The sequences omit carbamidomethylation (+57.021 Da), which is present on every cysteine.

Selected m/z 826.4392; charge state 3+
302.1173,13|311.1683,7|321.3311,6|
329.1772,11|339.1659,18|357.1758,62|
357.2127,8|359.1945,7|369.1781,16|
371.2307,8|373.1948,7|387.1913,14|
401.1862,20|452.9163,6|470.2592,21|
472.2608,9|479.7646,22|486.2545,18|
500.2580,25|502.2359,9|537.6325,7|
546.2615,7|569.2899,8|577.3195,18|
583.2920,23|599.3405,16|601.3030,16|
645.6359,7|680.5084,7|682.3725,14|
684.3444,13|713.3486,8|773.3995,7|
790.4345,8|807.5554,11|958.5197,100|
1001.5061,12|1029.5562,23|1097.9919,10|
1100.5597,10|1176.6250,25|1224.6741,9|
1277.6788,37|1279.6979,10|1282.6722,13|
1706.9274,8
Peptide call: VETGVITPGM(+15.99)VVTFAPANVTTEVK as its M+1 isotope (80%) or VETGVITP(+15.99)GMVVTFAPANVTTEVK as its M+1 isotope (10%)
Explained peaks (first sequence):
- internal-PGM(+15.99), 302.1173
- y3-H2O, 357.2127
- a4, 359.1945
- b4-H2O, 369.1781
- internal-TGVI, 371.2307
- b4, 387.1913
- internal-PGM(+15.99)V, 401.1862
- y9++, 479.7646
- b5, 486.2545
- internal-PGM(+15.99)VV, 500.2580
- y5, 577.3195
- b6, 599.3405
- internal-PGM(+15.99)VVT, 601.3030
- b7-H2O, 682.3725
- y7-NH3, 773.3995
- y7, 790.4345
- y9, 958.5197
- b10, 1001.5061
- y10, 1029.5562
- b11, 1100.5597
- y11, 1176.6250
- y12, 1277.6788
- b13-H2O, 1282.6722

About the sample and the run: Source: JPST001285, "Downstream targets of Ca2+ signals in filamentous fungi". Sample conditions: organism: Aspergillus nidulans. Enzymatic digestion was performed using trypsin. Instrument: Q Exactive; fragmentation: HCD.